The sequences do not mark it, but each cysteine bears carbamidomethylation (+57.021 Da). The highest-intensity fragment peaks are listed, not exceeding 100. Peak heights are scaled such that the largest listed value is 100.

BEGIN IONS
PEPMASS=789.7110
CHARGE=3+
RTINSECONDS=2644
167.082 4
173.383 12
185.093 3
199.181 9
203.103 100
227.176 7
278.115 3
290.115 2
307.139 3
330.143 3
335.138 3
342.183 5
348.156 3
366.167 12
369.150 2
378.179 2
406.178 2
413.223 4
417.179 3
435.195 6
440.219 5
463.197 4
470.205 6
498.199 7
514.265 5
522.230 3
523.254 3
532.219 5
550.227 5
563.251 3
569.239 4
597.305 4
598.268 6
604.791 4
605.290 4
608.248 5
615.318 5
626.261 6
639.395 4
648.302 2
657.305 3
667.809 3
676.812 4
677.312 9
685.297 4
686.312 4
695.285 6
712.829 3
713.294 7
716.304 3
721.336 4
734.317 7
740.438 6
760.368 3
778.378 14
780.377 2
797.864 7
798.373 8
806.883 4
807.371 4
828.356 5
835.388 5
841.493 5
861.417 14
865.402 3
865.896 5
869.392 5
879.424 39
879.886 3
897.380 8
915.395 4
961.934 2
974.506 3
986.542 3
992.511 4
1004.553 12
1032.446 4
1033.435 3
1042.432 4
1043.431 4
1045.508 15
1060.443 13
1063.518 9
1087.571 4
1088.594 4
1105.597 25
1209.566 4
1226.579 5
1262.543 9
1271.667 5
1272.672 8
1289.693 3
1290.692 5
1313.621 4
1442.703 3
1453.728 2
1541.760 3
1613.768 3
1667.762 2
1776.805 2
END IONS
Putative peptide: LLPPFATTYTPSYSGAGGGYYPS 0.99
Modified residues: none
Theoretical neutral mass: 2366.1107 Da
Precursor error: +0.2 ppm
Share of listed intensity explained: 41%
Bond coverage: 11 of 22
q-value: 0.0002
Species: Ferrimicrobium acidiphilum
Neutral mass: 2366.111 Da
Marked peaks: 185.093 is y2-H2O, 199.181 is a2, 203.103 is y2, 227.176 is b2, 278.115 is internal GGY, 335.138 is internal GGGY, 342.183 is internal PPF, 348.156 is y3-H2O, 366.167 is y3, 413.223 is internal PPFA, 563.251 is internal PSYSGA, 615.318 is internal PPFATT, 639.395 is b6, 740.438 is b7, 828.356 is y9, 841.493 is b8, 897.380 is y10-H2O, 915.395 is y10, 986.542 is b9-H2O, 1004.553 is b9, 1060.443 is y11-H2O, 1087.571 is b10-H2O, 1105.597 is b10, 1262.543 is y13, 1271.667 is b12-H2O, 1289.693 is b12

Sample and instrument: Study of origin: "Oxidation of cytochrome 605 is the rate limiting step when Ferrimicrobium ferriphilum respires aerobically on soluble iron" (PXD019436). Derived from Ferrimicrobium acidiphilum DSM 19497. Conditions of this sample: strain: DSM 19497; material: cells. Digest: trypsin. Acquisition details: instrument Orbitrap Fusion, fragmentation HCD.